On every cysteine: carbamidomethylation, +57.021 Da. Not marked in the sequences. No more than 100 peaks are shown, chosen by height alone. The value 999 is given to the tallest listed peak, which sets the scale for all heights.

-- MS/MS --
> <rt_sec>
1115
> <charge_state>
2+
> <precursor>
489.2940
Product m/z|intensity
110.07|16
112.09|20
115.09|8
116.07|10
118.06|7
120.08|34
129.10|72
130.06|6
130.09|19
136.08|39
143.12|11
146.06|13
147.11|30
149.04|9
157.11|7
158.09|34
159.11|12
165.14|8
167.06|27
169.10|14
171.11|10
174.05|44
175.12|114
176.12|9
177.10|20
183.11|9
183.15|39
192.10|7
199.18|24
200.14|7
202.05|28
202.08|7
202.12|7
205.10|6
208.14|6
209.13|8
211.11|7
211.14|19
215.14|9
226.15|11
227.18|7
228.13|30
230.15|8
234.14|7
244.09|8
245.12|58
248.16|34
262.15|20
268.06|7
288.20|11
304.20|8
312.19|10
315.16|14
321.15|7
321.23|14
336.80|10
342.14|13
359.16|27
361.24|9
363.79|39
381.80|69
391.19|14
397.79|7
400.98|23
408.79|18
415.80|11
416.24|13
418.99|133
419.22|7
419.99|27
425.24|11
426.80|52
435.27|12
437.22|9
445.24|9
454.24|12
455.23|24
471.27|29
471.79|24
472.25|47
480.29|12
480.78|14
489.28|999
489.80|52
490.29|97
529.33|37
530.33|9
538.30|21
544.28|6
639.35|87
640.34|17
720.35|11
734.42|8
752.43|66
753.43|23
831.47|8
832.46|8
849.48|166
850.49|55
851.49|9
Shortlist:
  KPLTLSYR - 0.99
Molecular formula: C45H76N12O12
Monoisotopic mass: 976.5706 Da
Error: +2.9 ppm
Share of listed intensity explained: 24%
Backbone bonds with an ion: 5 of 7
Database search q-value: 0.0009
Residues the ladder does not order: L5-Y7
Peak assignments: 175.12 [y1], 538.30 [y4], 639.35 [y5], 752.43 [y6], 849.48 [y7], 425.24 [y7^2], 226.15 [b2], 157.11 [y1-18], 158.09 [y1-17], 321.15 [y2-17], 734.42 [y6-18], 831.47 [y7-18], 832.46 [y7-17], 416.24 [y7-18^2], 208.14 [b2-18], 209.13 [b2-17], 321.23 [b3-18], 312.19 [b6-17^2], 480.29 [parent-18^2], 480.78 [parent-17^2], 112.09 [immonium R-17], 136.08 [immonium Y], 176.12 [y1+i], 640.34 [y5+i], 753.43 [y6+i], 850.49 [y7+i], 851.49 [y7+2i]

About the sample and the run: The sample was digested using trypsin. MS instrument: Q Exactive | fragmentation: HCD.